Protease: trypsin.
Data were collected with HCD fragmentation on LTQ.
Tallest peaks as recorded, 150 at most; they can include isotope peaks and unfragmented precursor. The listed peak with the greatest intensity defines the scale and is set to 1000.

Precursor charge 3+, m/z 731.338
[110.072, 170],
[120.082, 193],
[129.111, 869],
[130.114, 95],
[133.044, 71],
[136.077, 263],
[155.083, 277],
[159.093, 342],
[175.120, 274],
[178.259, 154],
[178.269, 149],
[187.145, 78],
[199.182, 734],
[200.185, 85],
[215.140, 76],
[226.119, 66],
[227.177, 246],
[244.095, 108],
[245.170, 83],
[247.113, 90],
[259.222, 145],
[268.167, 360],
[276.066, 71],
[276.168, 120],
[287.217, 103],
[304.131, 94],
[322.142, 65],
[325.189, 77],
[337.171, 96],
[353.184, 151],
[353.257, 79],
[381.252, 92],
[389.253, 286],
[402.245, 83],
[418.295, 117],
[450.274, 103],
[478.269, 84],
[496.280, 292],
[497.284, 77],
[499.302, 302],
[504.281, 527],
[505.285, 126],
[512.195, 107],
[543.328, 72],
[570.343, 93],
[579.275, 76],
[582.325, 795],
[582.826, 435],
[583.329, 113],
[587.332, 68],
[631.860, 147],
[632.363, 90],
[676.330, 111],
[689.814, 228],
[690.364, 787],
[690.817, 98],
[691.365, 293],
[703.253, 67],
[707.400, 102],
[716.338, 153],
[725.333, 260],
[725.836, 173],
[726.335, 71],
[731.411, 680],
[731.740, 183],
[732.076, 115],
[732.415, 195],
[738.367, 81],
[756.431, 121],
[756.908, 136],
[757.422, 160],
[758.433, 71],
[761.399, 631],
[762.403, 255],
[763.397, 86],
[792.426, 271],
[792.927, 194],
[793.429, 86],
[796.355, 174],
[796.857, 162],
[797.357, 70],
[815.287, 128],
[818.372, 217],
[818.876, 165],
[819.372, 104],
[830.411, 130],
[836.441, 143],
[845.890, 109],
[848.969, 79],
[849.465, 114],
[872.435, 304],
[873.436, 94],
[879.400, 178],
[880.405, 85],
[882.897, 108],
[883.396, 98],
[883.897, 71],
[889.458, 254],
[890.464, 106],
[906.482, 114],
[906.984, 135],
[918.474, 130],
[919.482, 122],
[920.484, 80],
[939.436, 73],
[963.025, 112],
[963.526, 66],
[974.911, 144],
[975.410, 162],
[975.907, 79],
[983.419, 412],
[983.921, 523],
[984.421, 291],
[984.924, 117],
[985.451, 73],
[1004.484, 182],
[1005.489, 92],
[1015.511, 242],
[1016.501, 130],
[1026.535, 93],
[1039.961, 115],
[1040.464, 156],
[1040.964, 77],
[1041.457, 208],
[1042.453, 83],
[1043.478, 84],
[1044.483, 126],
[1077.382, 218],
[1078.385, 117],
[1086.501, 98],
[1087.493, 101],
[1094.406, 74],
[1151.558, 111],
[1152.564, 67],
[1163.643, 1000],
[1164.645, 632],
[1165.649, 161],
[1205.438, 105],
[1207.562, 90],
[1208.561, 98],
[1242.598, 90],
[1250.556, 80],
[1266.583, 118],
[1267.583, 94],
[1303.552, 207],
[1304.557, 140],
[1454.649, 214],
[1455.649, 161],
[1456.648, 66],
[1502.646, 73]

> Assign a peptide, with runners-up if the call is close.
LLC(+57.02)DVHGMDFDQAWDITR
Probability correct: 0.99
Could also be: none

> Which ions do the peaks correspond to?
690.364 y5, 199.182 a2, 761.399 y6, 504.281 y4, 983.921 y16^2 isotope, 983.419 y16^2, 159.093 W immonium, 872.435 y7-NH3, 691.365 y5 isotope, 984.421 y16^2 2nd isotope, 389.253 y3, 175.120 y1, 725.333 parent-H2O^3, 762.403 y6 isotope, 889.458 y7, 227.177 b2, 1454.649 y12, 1041.457 b9, 1303.552 b11, 120.082 F immonium, 1004.484 y8, 796.355 y13^2, 110.072 H immonium, 975.410 y16-NH3^2 isotope, 796.857 y13^2 isotope, 1455.649 y12 isotope, 1040.464 y17^2 isotope, 974.911 y16-NH3^2, 1304.557 b11 isotope, 505.285 y4 isotope, 276.168 y2, 1266.583 y10, 984.924 y16^2 3rd isotope, 1039.961 y17^2, 1151.558 y9, 845.890 y14^2, 512.195 C(+57.02)DVH internal, 890.464 y7 isotope, 337.171 y5-NH3^2, 873.436 y7-NH3 isotope, 1267.583 y10 isotope, 1005.489 y8 isotope, 200.185 a2 isotope, 1042.453 b9 isotope, 738.367 b6, 975.907 y16-NH3^2 2nd isotope, 1040.964 y17^2 2nd isotope, 1502.646 b13, 133.044 C(cam) immonium, 797.357 y13^2 2nd isotope, 1152.564 y9 isotope, 1456.648 y12 2nd isotope

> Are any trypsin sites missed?
No missed cleavages.

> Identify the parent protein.
Alpha-1,4 glucan phosphorylase (glgP, Q2K488), residues 344 to 361.

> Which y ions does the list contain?
y1, y2, y3, y4, y5, y6, y7, y8, y9, y10, y12, y13, y14, y16 and y17.

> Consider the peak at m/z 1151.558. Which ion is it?
At m/z 1151.558 the ion is y9, which denotes the last 9 residues (FDQAWDITR), charge 1+.